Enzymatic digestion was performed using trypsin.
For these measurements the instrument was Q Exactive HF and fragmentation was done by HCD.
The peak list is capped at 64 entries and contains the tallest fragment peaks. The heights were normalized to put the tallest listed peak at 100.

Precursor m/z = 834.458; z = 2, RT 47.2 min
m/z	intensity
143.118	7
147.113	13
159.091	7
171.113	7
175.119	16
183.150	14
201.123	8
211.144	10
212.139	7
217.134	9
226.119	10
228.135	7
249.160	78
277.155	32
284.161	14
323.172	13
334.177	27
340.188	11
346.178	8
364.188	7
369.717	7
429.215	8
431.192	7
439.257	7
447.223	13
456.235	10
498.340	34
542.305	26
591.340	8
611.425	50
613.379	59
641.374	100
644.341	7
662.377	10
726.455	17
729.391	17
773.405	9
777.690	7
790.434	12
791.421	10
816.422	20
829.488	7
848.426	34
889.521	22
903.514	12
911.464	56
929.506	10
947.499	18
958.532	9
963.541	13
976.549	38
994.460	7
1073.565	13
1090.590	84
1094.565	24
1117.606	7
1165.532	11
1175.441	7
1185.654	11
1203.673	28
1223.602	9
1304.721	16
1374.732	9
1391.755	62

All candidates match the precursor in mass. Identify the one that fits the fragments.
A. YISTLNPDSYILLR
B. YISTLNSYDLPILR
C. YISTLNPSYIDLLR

B - YISTLNSYDLPILR. Matched b and y ions by option: 8 for A, 12 for B and 8 for C.

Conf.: 0.99
Identified fragments: 1090.590 y9, 249.160 a2, 1391.755 y12, 611.425 y5, 976.549 y8, 498.340 y4, 277.155 b2, 1203.673 y10, 889.521 y7, 726.455 y6, 1304.721 y11, 175.119 y1, 183.150 int(LP-28), 447.223 b4-18, 1073.565 y9-17, 1185.654 y10-18, 211.144 int(LP), 958.532 y8-18, 1374.732 y12-17, 201.123 int(IS), 346.178 b3-18, 439.257 int(DLPI), 228.135 int(LN), 364.188 b3